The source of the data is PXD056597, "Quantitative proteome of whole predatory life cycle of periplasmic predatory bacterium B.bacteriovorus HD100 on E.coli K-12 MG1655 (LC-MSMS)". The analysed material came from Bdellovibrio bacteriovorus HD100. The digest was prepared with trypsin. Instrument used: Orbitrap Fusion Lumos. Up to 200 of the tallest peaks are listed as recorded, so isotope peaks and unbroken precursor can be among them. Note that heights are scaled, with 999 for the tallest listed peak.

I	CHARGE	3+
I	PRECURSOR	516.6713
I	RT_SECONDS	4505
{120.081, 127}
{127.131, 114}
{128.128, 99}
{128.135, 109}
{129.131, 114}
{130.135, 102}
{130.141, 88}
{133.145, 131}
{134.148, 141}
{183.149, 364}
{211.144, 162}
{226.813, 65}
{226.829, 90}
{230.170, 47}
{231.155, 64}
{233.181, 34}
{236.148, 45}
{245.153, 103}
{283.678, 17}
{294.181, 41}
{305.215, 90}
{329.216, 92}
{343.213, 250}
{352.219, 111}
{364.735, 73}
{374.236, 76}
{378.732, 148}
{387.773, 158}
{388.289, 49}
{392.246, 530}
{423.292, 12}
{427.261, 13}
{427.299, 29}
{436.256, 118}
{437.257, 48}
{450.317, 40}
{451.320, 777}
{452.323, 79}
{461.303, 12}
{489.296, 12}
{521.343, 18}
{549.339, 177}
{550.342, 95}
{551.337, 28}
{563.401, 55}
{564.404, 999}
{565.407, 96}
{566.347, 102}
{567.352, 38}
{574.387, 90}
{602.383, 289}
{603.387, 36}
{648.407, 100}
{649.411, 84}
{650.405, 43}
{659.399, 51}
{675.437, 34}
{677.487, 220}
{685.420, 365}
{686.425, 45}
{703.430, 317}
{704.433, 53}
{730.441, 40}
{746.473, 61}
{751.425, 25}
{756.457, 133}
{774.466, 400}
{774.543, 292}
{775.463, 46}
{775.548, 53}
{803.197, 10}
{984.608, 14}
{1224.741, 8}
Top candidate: (+304.21)-SPLTAPILK(+304.21)
Estimated confidence: 99%
Elemental formula: C60[13C]14H128N12[15N]4O18
Calculated monoisotopic mass: 1546.9944 Da
Explained intensity: 72%
Cleavages seen: 8 of 8
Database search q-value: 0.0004
Order taken from the database: none
Annotated peaks: 127.131 [reporter ion] | 128.128 [reporter ion] | 128.135 [reporter ion] | 129.131 [reporter ion] | 130.135 [reporter ion] | 130.141 [reporter ion] | 133.145 [reporter ion] | 134.148 [reporter ion] | 183.149 [int(PL-CO)] | 211.144 [int(PL)] | 305.215 [whole tag] | 387.773 [y4++] | 392.246 [b1+] | 423.292 [y5++] | 451.320 [y1+] | 452.323 [y1+ isotope] | 461.303 [a2+] | 489.296 [b2+] | 564.404 [y2+] | 565.407 [y2+ isotope] | 574.387 [a3+] | 602.383 [b3+] | 603.387 [b3+ isotope] | 675.437 [a4+] | 677.487 [y3+] | 685.420 [b4-H2O+] | 686.425 [b4-H2O+ isotope] | 703.430 [b4+] | 704.433 [b4+ isotope] | 746.473 [a5+] | 756.457 [b5-H2O+] | 774.466 [b5+] | 774.543 [y4+] | 775.463 [b5+ isotope] | 775.548 [y4+ isotope] | 984.608 [b7+]